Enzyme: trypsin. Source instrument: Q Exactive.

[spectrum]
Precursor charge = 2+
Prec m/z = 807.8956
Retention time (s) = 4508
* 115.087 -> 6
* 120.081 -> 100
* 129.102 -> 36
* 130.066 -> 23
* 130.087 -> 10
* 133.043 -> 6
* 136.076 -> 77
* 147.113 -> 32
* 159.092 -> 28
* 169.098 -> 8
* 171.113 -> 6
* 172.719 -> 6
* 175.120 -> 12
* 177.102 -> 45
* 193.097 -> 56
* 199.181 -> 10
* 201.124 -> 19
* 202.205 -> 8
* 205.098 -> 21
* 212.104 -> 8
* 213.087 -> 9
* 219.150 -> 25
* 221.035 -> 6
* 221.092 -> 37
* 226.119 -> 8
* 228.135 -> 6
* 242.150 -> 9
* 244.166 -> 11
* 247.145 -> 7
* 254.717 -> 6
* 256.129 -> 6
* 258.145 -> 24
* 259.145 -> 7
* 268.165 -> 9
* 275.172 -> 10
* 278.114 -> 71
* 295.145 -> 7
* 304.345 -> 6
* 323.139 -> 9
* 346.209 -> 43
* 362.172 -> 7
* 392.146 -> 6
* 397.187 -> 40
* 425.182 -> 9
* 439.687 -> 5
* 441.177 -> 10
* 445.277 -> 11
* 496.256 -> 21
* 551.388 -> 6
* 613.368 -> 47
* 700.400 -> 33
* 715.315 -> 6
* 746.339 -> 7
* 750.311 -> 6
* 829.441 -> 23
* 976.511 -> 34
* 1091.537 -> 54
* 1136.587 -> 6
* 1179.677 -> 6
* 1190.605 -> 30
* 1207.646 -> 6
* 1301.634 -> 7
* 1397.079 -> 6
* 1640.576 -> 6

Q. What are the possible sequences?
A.
* GYGFVDFESPAVAQK: 0.99

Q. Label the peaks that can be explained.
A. 120.081 imm. F, 129.102 y1-H2O, 130.087 y1-NH3, 136.076 imm. Y, 147.113 y1, 169.098 internal PA, 171.113 internal AV, 177.102 internal GF-CO, 193.097 a2, 205.098 internal GF, 219.150 internal FV-CO, 221.092 b2, 242.150 internal AVA, 247.145 internal FV, 256.129 internal SPA, 258.145 y2-NH3, 268.165 internal PAV, 275.172 y2, 278.114 b3, 346.209 y3, 362.172 internal FVD, 392.146 internal DFE, 397.187 a4, 425.182 b4, 445.277 y4, 613.368 y6, 700.400 y7, 829.441 y8, 976.511 y9, 1091.537 y10, 1190.605 y11

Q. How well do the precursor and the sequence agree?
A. Referenced to the computed m/z of 807.8936, the error is +2.5 ppm.